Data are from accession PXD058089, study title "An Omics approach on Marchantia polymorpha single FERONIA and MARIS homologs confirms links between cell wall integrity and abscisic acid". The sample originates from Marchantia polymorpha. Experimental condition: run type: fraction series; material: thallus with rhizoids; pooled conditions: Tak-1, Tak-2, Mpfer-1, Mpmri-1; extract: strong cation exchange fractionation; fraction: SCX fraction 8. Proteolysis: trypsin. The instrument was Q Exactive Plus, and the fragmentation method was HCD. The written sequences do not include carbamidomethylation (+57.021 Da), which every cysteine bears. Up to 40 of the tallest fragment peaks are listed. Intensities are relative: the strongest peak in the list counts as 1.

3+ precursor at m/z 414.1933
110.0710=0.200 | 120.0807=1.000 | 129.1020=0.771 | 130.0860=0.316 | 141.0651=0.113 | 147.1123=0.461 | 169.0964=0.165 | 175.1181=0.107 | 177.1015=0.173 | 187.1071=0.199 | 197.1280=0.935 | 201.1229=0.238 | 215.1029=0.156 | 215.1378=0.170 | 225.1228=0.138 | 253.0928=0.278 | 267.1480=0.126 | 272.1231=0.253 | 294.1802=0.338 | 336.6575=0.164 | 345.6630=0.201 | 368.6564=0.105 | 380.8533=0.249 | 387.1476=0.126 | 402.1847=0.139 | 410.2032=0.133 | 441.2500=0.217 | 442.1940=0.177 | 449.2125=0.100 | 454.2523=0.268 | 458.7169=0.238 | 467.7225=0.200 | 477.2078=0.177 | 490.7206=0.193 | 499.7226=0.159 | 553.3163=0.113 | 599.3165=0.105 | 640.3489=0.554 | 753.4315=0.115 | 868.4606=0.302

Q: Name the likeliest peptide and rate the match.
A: ELDHM[Oxidation]GTFFK
ID confidence: 99%
Lower-ranked matches: n/a

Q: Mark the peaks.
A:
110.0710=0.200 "imm H" | 120.0807=1.000 "imm F" | 129.1020=0.771 "y1-18" | 130.0860=0.316 "y1-17" | 141.0651=0.113 "?" | 147.1123=0.461 "y1" | 169.0964=0.165 "?" | 175.1181=0.107 "?" | 177.1015=0.173 "?" | 187.1071=0.199 "?" | 197.1280=0.935 "?" | 201.1229=0.238 "?" | 215.1029=0.156 "?" | 215.1378=0.170 "a2" | 225.1228=0.138 "b2-18" | 253.0928=0.278 "?" | 267.1480=0.126 "?" | 272.1231=0.253 "?" | 294.1802=0.338 "y2" | 336.6575=0.164 "?" | 345.6630=0.201 "?" | 368.6564=0.105 "?" | 380.8533=0.249 "?" | 387.1476=0.126 "?" | 402.1847=0.139 "?" | 410.2032=0.133 "?" | 441.2500=0.217 "y3" | 442.1940=0.177 "?" | 449.2125=0.100 "?" | 454.2523=0.268 "?" | 458.7169=0.238 "?" | 467.7225=0.200 "y8-64^2+" | 477.2078=0.177 "b4-18" | 490.7206=0.193 "y8-18^2+" | 499.7226=0.159 "y8^2+" | 553.3163=0.113 "?" | 599.3165=0.105 "y5" | 640.3489=0.554 "?" | 753.4315=0.115 "?" | 868.4606=0.302 "?"
Another precursor seems to contribute: VDGVDISVAHAR, 3+, precursor 413.55. Ions: y1 175.1181, b2 215.1029, b3 272.1231, y4 454.2523, y5 553.3163, y6 640.3489, y7 753.4315, y8 868.4606